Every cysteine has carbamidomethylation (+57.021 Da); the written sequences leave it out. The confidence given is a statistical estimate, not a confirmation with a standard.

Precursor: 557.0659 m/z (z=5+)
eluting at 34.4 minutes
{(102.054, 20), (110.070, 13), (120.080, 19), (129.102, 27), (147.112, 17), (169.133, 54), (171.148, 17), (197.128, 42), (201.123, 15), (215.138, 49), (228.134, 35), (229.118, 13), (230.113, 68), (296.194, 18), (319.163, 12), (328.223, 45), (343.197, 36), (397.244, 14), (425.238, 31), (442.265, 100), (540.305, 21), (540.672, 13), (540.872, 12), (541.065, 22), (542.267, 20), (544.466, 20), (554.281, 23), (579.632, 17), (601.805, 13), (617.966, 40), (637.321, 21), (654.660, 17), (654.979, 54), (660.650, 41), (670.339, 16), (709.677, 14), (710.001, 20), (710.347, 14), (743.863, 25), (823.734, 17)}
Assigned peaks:
y1+ +K 147.112
y9++ 601.805
y10++ +H 670.339
y11++ +F 743.863
y13+++ +IH 579.632
y14+++ +D 617.966
y15+++ +Q 660.650
y16+++ +M(+15.99) 709.677
b2+ +PV 197.128
b3+ +V 296.194
b4+ +E 425.238
b5+ +E 554.281
y1-H2O+ 129.102
b6-H2O+ 637.321
a2+ 169.133
a4+ 397.244
Imm-E 102.054
Imm-H 110.070
Imm-F 120.080
Proposed peptides:
1. PVVEETM(+15.99)QDIHFHYGRFQEFQK [secure]
Cleavages seen: 12 of 21; Organism: Homo sapiens; Observed mass: 2780.293 Da; Order not shown by the fragments: P1-V2, I10-H11, Y14-Q21

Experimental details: Material from Homo sapiens was analysed. The digesting enzyme was trypsin. Fragmentation used: HCD.